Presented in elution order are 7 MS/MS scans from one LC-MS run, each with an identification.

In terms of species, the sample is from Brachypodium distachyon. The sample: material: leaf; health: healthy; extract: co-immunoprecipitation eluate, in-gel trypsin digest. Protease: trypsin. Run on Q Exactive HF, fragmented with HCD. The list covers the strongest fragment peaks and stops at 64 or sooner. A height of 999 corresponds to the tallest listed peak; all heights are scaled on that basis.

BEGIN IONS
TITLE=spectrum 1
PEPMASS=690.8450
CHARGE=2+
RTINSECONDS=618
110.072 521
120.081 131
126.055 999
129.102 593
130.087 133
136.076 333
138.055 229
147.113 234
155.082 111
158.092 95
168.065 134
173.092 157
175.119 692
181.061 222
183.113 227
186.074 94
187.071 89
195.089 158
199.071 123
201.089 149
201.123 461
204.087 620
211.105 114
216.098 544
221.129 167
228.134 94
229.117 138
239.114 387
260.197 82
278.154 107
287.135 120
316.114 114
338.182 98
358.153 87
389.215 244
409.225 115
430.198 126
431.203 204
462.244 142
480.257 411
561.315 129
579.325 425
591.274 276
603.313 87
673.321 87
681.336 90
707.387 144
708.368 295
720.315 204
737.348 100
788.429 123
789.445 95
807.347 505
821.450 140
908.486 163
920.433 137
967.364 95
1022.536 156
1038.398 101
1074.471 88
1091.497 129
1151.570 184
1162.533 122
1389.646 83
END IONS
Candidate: EVENSIEEFKR selected as M+1
P(correct): 99%
Bond coverage: 7 of 10
Protein's organism: Brachypodium distachyon
Peak assignments:
  175.12 y1
  579.33 y4
  708.37 y5
  821.45 y6
  908.49 y7
  1022.54 y8
  1151.57 y9
  229.12 b2
  158.09 y1-NH3
  561.32 y4-H2O
  211.11 b2-H2O
  201.12 a2
  681.34 p-H2O++
  120.08 Imm-F

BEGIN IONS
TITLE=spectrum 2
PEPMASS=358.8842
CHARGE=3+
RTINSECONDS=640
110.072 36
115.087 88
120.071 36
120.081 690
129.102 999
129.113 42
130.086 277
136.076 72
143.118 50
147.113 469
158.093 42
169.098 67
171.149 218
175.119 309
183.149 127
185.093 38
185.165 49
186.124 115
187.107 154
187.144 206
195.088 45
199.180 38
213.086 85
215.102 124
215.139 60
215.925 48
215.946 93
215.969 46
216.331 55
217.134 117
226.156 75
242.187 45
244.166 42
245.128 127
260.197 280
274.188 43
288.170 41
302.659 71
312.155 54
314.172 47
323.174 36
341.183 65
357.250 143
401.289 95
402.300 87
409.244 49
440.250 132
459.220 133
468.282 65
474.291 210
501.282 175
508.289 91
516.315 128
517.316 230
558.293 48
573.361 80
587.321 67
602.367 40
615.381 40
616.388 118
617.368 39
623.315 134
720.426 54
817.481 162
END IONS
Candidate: AGKPFVDVLK selected as M+1
P(correct): 99%
Bond coverage: 6 of 9
Protein's organism: Brachypodium distachyon
Peak assignments:
  147.11 y1
  260.20 y2
  474.29 y4
  573.36 y5
  720.43 y6
  817.48 y7
  409.24 y7++
  501.28 b5
  129.10 y1-H2O
  130.09 y1-NH3
  242.19 y2-H2O
  120.08 b3-H2O++
  169.10 b4-NH3++
  314.17 internal VDV
  459.22 internal PFVD
  558.29 internal PFVDV

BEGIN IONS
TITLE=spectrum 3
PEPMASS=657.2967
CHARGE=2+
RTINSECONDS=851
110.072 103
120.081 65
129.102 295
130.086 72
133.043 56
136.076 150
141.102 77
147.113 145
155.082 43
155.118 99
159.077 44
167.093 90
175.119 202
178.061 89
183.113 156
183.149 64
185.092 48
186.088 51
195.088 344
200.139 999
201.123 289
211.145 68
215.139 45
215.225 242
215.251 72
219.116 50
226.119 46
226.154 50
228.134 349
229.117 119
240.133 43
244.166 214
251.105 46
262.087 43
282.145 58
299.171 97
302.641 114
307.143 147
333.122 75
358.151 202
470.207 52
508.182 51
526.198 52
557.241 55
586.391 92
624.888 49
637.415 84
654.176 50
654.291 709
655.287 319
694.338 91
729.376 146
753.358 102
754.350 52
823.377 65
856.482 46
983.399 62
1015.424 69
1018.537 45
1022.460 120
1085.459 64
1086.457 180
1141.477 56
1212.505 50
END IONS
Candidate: NIAN(deam)M(ox)VPSYC(cam)K
P(correct): 98%
Precursor error: -0.2 ppm
Bond coverage: 8 of 10
Protein's organism: Brachypodium distachyon
Peak assignments:
  147.11 y1
  307.14 y2
  470.21 y3
  557.24 y4
  654.29 y5
  753.36 y6
  1015.42 y8
  1086.46 y9
  228.13 b2
  299.17 b3
  129.10 y1-H2O
  130.09 y1-NH3
  1022.46 y9-CH4SO
  282.15 b3-NH3
  200.14 a2
  508.18 internal PSYC(cam)
  133.04 Imm-C(cam)
  136.08 Imm-Y

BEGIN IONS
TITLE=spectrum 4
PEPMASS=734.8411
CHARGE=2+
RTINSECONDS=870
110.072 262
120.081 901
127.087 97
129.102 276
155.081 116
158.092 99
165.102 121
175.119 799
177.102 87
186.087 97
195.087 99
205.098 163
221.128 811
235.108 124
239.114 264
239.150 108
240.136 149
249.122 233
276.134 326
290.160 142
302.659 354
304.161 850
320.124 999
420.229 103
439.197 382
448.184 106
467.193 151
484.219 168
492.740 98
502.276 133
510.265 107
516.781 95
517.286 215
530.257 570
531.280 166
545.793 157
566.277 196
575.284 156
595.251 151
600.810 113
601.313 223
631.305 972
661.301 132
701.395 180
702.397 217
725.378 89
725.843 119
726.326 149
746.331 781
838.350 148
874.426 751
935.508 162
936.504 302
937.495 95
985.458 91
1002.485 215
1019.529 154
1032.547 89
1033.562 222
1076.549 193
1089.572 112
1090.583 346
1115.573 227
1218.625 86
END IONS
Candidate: FGDFQKDTPEER
P(correct): 99%
Precursor error: +3.1 ppm
Bond coverage: 10 of 11
Protein's organism: Brachypodium distachyon
Peak assignments:
  175.12 y1
  304.16 y2
  530.26 y4
  631.31 y5
  746.33 y6
  874.43 y7
  1002.49 y8
  575.28 y9++
  661.30 y11++
  205.10 b2
  320.12 b3
  467.19 b4
  595.25 b5
  158.09 y1-NH3
  985.46 y8-NH3
  492.74 y8-H2O++
  566.28 y9-H2O++
  177.10 a2
  439.20 a4
  726.33 p-NH3++
  276.13 internal FQ
  448.18 internal GDFQ
  120.08 Imm-F

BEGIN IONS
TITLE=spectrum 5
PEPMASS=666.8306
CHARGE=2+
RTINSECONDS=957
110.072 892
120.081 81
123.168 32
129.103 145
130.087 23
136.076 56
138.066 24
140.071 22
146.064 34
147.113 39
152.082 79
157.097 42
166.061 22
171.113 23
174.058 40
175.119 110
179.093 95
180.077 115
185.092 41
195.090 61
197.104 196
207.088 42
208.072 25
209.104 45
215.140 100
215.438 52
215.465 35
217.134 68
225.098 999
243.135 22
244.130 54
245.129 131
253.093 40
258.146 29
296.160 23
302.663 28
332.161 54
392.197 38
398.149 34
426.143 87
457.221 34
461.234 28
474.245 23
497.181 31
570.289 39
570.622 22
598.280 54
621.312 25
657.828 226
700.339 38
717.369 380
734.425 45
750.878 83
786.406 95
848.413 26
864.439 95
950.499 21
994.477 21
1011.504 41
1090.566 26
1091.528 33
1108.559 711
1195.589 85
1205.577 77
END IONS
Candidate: HSPFFPGYRPQ
P(correct): 99%
Precursor error: +4.2 ppm
Bond coverage: 6 of 10
Protein's organism: Brachypodium distachyon
Peak assignments:
  244.13 y2
  717.37 y6
  864.44 y7
  1011.50 y8
  1108.56 y9
  1195.59 y10
  225.10 b2
  700.34 y6-NH3
  994.48 y8-NH3
  1091.53 y9-NH3
  207.09 b2-H2O
  598.28 b5-H2O
  197.10 a2
  657.83 p-H2O++
  157.10 internal SP-CO
  185.09 internal SP
  217.13 internal PF-CO
  245.13 internal PF
  332.16 internal SPF
  392.20 internal PFF
  474.25 internal PGYR
  110.07 Imm-H
  120.08 Imm-F
  136.08 Imm-Y

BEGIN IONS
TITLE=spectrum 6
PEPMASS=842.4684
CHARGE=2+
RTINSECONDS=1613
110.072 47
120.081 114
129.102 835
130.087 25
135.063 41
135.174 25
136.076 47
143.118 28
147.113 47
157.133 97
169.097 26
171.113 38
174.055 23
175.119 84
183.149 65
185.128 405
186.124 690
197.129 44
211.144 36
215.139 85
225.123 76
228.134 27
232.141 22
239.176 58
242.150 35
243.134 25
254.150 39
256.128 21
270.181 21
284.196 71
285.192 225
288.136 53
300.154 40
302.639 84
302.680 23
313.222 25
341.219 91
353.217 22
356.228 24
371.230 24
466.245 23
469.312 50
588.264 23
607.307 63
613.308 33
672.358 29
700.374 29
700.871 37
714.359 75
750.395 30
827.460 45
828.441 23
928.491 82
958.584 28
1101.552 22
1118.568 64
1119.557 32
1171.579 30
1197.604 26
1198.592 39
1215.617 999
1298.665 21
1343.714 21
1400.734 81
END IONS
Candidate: LAVGKPW(kyn)TLTFSFGR
P(correct): 90%
Precursor error: +4.6 ppm
Bond coverage: 11 of 14
Protein's organism: Brachypodium distachyon
Peak assignments:
  175.12 y1
  232.14 y2
  466.25 y4
  613.31 y5
  714.36 y6
  928.49 y8
  1118.57 y9
  1215.62 y10
  1343.71 y11
  672.36 y11++
  1400.73 y12
  700.87 y12++
  185.13 b2
  284.20 b3
  341.22 b4
  469.31 b5
  1197.60 y10-H2O
  1198.59 y10-NH3
  157.13 a2
  313.22 a4
  143.12 internal AV-CO
  171.11 internal AV
  186.12 internal GK
  197.13 internal TL-H2O
  215.14 internal TL
  228.13 internal AVG
  285.19 internal VGK
  288.14 internal PW(kyn)
  356.23 internal AVGK
  120.08 Imm-F

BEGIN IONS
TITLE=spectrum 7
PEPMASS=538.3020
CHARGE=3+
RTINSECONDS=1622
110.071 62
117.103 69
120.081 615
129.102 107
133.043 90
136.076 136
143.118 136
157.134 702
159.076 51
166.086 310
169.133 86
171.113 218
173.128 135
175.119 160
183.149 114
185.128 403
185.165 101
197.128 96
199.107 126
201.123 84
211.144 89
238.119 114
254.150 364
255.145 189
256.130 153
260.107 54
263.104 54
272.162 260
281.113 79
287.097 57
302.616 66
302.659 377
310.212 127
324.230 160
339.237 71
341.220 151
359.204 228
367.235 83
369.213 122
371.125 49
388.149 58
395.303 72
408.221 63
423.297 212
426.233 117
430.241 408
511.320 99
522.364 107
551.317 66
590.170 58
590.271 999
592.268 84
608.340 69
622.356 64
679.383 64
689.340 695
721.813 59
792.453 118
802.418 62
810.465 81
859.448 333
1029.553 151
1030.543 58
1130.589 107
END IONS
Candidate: ALSLPTGLGIVC(cam)ASPR selected as M+1
P(correct): 99%
Bond coverage: 11 of 15
Protein's organism: Brachypodium distachyon
Peak assignments:
  175.12 y1
  359.20 y3
  430.24 y4
  590.27 y5
  689.34 y6
  802.42 y7
  859.45 y8
  1029.55 y10
  1130.59 y11
  185.13 b2
  272.16 b3
  810.47 b9
  255.15 y2-NH3
  254.15 b3-H2O
  367.24 b4-H2O
  622.36 b7-H2O
  792.45 b9-H2O
  157.13 a2
  143.12 internal GL-CO
  159.08 internal TG
  171.11 internal GL
  173.13 internal LS-CO
  183.15 internal LP-CO
  199.11 internal PT
  201.12 internal LS
  211.14 internal LP
  238.12 internal PTG-H2O
  256.13 internal PTG
  260.11 internal VC(cam)
  341.22 internal GLGI
  369.21 internal LPTG
  426.23 internal PTGLG
  133.04 Imm-C(cam)